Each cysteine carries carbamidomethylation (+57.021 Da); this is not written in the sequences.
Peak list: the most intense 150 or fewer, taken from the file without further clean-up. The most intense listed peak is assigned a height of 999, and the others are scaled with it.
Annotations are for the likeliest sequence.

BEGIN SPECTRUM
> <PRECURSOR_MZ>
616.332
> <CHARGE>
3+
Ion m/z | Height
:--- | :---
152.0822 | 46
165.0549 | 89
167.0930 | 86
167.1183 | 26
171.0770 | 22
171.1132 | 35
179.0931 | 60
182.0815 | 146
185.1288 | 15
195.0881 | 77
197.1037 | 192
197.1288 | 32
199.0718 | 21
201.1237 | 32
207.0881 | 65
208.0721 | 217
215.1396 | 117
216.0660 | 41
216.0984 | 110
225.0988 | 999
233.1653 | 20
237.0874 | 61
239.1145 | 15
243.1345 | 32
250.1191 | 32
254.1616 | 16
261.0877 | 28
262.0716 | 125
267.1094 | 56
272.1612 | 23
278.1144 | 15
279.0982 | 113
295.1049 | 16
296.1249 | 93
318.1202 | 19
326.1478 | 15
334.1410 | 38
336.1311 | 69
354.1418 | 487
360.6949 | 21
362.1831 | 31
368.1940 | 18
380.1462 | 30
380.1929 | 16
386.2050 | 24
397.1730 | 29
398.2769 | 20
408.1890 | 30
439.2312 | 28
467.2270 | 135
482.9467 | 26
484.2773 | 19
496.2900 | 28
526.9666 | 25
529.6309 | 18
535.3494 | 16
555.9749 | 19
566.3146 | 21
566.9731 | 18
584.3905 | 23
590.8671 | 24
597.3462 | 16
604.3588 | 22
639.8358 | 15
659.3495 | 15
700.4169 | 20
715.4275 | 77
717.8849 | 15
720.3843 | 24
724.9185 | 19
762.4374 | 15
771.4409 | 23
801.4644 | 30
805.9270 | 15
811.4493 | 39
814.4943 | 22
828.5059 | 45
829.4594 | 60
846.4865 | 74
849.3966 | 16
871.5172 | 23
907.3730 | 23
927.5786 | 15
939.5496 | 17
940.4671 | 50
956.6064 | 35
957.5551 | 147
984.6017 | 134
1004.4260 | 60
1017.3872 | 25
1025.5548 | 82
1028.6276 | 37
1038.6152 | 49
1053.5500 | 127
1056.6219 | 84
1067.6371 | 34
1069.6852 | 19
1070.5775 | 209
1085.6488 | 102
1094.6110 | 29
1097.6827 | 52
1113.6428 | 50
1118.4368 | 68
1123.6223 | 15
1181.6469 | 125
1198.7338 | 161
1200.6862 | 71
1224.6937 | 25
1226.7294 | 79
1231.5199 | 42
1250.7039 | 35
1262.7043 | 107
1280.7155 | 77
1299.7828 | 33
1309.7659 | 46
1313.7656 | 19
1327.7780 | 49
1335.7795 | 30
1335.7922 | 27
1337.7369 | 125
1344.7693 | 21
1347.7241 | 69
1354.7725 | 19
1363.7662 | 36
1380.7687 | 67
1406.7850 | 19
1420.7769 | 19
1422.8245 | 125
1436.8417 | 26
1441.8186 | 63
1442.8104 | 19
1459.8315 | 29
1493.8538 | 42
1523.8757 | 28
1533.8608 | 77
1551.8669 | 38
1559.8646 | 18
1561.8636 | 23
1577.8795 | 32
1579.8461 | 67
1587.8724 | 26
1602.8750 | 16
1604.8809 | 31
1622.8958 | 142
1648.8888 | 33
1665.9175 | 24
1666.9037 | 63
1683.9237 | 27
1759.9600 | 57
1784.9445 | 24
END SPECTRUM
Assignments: 182.08: y1 | 296.12: y2 | 397.17: y3 | 1380.77: y12 | 1493.85: y13 | 1622.90: y14 | 1759.96: y15 | 225.10: b2 | 354.14: b3 | 467.23: b4 | 720.38: b6 | 360.69: b6^2 | 940.47: b8 | 1053.55: b9 | 1181.65: b10 | 1280.72: b11 | 1337.74: b12 | 1551.87: b14 | 1665.92: b15 | 278.11: y2-H2O | 279.10: y2-NH3 | 380.15: y3-NH3 | 1604.88: y14-H2O | 207.09: b2-H2O | 336.13: b3-H2O | 1262.70: b11-H2O | 1533.86: b14-H2O | 1648.89: b15-NH3 | 197.10: a2 | 326.15: a3 | 439.23: a4 | 1025.55: a9 | 1523.88: a14 | 171.11: GL internal | 197.13: LT-H2O internal | 215.14: LT internal | 216.10: TN internal | 239.11: HE-CO internal | 243.13: EL internal | 254.16: PR internal | 267.11: HE internal | 272.16: GLT internal | 362.18: HEL-H2O internal | 380.19: HEL internal | 386.21: GLTN internal | 398.28: GLKV internal | 496.29: ELPR internal | 715.43: PRYGLK internal
Matches:
1) SHELPRYGLKVGLTNY (prob. 99%)
Molecular formula: C84H131N23O24
Explained intensity: 50%
Protein match: Large ribosomal subunit protein uL18 (rpl-5, P49405)
Location: 80-95
Residues whose order the peaks leave open: P5-R6, Y7-G8

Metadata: Sample species: Caenorhabditis elegans. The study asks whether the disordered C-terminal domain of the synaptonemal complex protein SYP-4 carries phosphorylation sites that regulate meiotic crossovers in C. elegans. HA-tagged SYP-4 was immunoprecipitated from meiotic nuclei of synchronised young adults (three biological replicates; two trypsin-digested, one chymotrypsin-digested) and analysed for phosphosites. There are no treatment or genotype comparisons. Sample conditions: strain: syp-4::ha(ie29); gfp::cosa-1(meIs8); genotype: HA-tagged SYP-4, GFP-tagged COSA-1; material: meiotic nuclei from germline; time: young adult (48 hours after L1); medium: peptone-enriched nematode growth medium with E. coli OP50; treatment: bait: anti-HA antibody (SYP-4::HA); extract: anti-HA immunoprecipitation, in-gel digestion. For digestion, chymotrypsin was used.